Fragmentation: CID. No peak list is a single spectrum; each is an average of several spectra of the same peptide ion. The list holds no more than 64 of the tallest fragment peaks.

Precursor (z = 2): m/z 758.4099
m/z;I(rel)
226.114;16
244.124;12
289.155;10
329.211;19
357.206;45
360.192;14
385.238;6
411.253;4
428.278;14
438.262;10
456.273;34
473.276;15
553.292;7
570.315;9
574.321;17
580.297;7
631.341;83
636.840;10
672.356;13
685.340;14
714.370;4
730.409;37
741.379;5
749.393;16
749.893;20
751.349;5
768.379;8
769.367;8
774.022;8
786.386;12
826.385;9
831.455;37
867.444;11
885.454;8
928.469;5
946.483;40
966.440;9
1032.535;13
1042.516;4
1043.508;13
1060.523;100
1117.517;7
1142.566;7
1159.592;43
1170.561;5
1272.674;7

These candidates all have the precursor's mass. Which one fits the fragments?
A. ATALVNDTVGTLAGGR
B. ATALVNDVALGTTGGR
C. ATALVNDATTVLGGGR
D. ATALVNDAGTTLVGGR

The peptide is ATALVNDTVGTLAGGR (A). Number of matched b and y ions: 22 for A, 14 for B, 14 for C and 14 for D.

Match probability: 99%
What each peak is: 1060.523 y(11) | 631.341 y(7) | 357.206 b(4) | 1159.592 y(12) | 946.483 y(10) | 831.455 y(9) | 730.409 y(8) | 456.273 b(5) | 749.893 p-NH3(2+) | 329.211 a(4) | 574.321 y(6) | 226.114 b(3)-H2O | 749.393 p-H2O(2+) | 473.276 y(5) | 360.192 y(4) | 428.278 a(5) | 685.340 b(7) | 672.356 y(14)(2+) | 1043.508 b(11) | 244.124 b(3) | 786.386 b(8) | 867.444 b(9)-H2O | 636.840 y(13)(2+) | 438.262 b(5)-H2O | 289.155 y(3) | 570.315 b(6) | 768.379 b(8)-H2O | 769.367 b(8)-NH3 | 885.454 b(9) | 580.297 y(12)(2+) | 553.292 b(6)-NH3 | 1272.674 y(13) | 1142.566 y(12)-NH3 | 385.238 internal-TALV | 928.469 y(10)-H2O | 714.370 y(15)-NH3(2+) | 1042.516 y(11)-H2O